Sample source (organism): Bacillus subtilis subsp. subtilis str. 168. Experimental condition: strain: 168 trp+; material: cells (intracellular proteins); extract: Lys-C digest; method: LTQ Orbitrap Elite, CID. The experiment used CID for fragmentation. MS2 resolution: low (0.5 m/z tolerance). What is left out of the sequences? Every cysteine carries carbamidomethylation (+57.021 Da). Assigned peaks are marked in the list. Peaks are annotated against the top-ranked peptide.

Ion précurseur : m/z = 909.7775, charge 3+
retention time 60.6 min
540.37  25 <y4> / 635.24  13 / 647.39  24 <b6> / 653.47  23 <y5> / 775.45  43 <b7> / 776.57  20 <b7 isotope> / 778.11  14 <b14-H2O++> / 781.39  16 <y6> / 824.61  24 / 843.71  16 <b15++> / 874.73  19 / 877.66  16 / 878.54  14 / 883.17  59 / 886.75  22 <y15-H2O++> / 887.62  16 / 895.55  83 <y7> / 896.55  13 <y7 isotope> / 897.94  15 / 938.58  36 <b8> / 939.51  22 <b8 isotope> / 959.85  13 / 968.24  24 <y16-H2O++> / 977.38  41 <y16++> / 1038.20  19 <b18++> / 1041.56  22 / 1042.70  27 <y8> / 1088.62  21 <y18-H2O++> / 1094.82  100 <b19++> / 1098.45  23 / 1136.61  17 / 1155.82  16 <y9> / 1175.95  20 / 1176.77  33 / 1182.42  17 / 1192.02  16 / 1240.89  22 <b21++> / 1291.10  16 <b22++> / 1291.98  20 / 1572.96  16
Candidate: YAGELIQYPFSSSELFNQLYETK 90%
Modifications: none
Precursor error: -0.3 ppm
Cleavages seen: 11 of 22
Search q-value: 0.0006
Organism: Bacillus subtilis
Measured neutral mass: 2726.311 Da